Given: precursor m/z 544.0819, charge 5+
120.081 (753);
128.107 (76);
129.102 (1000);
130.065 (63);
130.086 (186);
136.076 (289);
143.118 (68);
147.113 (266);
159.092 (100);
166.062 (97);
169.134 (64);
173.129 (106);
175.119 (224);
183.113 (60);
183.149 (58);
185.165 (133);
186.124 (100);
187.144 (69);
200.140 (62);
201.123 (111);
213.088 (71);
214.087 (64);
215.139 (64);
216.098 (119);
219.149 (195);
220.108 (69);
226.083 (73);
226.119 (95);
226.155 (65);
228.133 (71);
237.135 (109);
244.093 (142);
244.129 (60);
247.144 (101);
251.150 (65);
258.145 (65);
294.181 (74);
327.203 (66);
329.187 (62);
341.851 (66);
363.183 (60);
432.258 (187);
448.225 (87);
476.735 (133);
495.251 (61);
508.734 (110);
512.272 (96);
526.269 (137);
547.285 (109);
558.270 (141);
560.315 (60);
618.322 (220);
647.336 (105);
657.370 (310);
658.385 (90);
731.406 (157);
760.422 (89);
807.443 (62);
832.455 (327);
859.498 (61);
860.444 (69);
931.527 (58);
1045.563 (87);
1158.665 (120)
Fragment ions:
- y1+, 175.119
- y3+, 432.258
- y4+, 547.285
- y5+, 618.322
- y6+, 731.406
- y7+, 832.455
- y8+, 931.527
- y9+, 1045.563
- y23+++, 860.444
- b9++, 508.734
- b10++, 558.270
- imm(F), 120.081
Likeliest peptide: HGKDINFM(ox)GVIVTNENVTLADKER, 90%
Mods: oxidation on M8
Elemental formula: C116H190N34O39S
Calculated mass: 2715.3650 Da
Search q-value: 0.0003
Source protein: Glycine reductase complex proprotein GrdE2 (grdE-2, Q73KU7)
Location: 268-291
Species: Treponema denticola
Measured neutral mass: 2715.373 Da
Order not shown by the fragments: G2-G9, I11-E15, K22-E23

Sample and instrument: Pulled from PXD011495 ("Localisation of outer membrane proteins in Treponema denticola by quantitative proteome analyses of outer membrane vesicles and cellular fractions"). The sample was sourced from Treponema denticola ATCC 35405. Conditions of this sample: strain: ATCC 35405. The enzyme used for digestion was trypsin. The measurements used Q Exactive as the mass spectrometer and HCD for fragmentation.